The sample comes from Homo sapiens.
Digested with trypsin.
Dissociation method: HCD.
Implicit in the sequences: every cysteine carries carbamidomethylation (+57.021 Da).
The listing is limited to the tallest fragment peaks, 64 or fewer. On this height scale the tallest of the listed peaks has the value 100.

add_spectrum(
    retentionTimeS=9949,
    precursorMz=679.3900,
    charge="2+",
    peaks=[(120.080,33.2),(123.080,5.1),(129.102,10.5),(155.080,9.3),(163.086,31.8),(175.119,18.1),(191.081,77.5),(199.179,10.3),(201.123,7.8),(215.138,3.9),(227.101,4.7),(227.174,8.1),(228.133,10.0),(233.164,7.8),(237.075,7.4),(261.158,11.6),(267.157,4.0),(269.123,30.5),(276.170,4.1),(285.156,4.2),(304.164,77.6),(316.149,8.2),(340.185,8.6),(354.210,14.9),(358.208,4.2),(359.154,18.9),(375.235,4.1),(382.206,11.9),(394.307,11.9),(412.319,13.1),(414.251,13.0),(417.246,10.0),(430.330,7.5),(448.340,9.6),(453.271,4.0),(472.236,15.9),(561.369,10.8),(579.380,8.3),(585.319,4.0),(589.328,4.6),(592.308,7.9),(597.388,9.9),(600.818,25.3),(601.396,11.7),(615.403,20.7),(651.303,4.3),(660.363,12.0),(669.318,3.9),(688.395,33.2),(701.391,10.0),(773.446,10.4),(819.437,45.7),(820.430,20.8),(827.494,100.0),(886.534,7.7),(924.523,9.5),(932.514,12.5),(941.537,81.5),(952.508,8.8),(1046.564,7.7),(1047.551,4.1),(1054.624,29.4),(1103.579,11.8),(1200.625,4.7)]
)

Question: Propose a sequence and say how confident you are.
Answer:
  [Carbamyl]-FLINPELIISR [very strong, 99%]

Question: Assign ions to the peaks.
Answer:
827.494 y(7)
941.537 y(8)
304.164 b(2)
191.081 b(1)
120.080 imm. F
163.086 a(1)
1054.624 y(9)
175.119 y(1)
414.251 y(7) 2+
601.396 y(5)
199.179 internal LI-CO
228.133 internal IN
417.246 b(3)
340.185 internal PEL
227.174 internal LI
201.123 internal IS
227.101 internal PE
358.208 y(3)-NH3
276.170 a(2)
375.235 y(3)
453.271 internal PELI

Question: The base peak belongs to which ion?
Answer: The peak at m/z 827.494 is y(7): the last 7 residues (PELIISR), charge 1+.

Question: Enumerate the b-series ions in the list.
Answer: b1, b2 and b3.